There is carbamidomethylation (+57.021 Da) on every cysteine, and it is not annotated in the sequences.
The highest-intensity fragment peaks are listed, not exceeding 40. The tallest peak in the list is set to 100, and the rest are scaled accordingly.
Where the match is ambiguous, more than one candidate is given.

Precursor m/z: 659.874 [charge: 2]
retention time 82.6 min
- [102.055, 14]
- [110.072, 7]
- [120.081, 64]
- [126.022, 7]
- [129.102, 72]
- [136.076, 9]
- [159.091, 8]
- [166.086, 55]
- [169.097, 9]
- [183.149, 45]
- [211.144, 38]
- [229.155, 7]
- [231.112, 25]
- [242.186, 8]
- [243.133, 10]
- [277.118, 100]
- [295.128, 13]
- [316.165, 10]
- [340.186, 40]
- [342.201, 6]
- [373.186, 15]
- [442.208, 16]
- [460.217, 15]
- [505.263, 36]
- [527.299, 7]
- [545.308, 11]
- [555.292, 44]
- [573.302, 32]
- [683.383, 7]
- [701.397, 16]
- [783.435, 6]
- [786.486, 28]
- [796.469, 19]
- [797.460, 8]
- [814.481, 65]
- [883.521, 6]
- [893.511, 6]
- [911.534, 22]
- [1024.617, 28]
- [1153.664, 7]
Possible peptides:
- KIPAFGSIPIEF | firm
Modified residues: none; Molecular formula: C65H99N13O16; Theoretical neutral mass: 1317.7333 Da; Explained intensity: 75%; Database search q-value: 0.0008; Order not shown by the fragments: K1-I2, P3-S7
Fragment matches: immonium E at 102.055, immonium F at 120.081, y1 at 166.086, PA internal at 169.097, IP-28 internal at 183.149, IP internal at 211.144, b2 at 242.186, IE internal at 243.133, y2-18 at 277.118, y2 at 295.128, PAF internal at 316.165, PIE internal at 340.186, b7-18^2+ at 342.201, PAFG internal at 373.186, PAFGS internal at 460.217, y4 at 505.263, PAFGSI internal at 573.302, b7-18 at 683.383, b7 at 701.397, a8 at 786.486, b8-18 at 796.469, b8-17 at 797.460, b8 at 814.481, b9 at 911.534, b10 at 1024.617, b11 at 1153.664

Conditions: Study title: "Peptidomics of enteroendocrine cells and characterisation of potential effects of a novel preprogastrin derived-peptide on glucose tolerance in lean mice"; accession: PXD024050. Organism: Mus musculus. Peptidomics of mouse enteroendocrine cells (FACS-purified NeuroD1/YFP-positive cells), gastrointestinal tissue and primary intestinal culture supernatants to identify novel gut-derived peptides. Designs include regional comparison along the gut, basal versus forskolin/IBMX/glucose-stimulated secretion, and lean versus high fat diet-fed mice. Selected candidate peptides were then tested in vivo for effects on glucose tolerance. The workflow contained no protease digestion step. Recorded on Q Exactive.